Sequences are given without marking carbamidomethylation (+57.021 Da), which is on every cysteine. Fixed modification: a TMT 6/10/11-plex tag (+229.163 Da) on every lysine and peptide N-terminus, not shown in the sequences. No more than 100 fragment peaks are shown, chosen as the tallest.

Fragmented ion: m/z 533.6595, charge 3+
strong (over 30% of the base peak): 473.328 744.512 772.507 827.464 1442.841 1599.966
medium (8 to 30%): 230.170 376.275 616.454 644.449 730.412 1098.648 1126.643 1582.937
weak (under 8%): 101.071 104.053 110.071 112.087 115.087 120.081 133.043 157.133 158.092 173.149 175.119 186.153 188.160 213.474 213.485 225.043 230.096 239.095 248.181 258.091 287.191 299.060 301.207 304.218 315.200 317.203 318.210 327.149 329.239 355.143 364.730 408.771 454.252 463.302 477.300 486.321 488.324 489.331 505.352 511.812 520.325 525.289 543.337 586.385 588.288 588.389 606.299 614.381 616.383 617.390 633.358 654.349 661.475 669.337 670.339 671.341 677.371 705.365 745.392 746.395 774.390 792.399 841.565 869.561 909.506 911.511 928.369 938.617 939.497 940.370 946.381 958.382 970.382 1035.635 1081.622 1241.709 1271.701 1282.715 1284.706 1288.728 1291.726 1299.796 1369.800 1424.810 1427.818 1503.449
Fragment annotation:
- 376.275: y1
- 473.328: y2
- 633.358: y3
- 730.412: y4
- 827.464: y5
- 287.191: b1
- 644.449: b2
- 772.507: b3
- 869.561: b4
- 1126.643: b6
- 616.454: a2
- 744.512: a3
- 841.565: a4
- 1098.648: a6
- 355.143: int(PPC)
- 101.071: Q immonium
- 133.043: C(cam) immonium
- 230.170: tag ion
Putative peptide: GKQPPCPK (very strong, 99%)
Mods: only the fixed ones
Monoisotopic mass: 1597.9583 Da
Precursor error: -1.0 ppm
Explained intensity: 43%
Bond coverage: 7 of 7
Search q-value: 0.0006
Taxon: Homo sapiens
Precursor neutral mass: 1597.957 Da

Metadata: Sample species: Homo sapiens. The sample: material: esophageal biopsy; multiplexed: Barrett's esophagus, paired adjacent normal and non-Barrett's control biopsies. Proteolysis: trypsin. Instrument used: Q Exactive HF-X. Processing: isotope clusters collapsed and converted to charge 1; other peaks left as measured.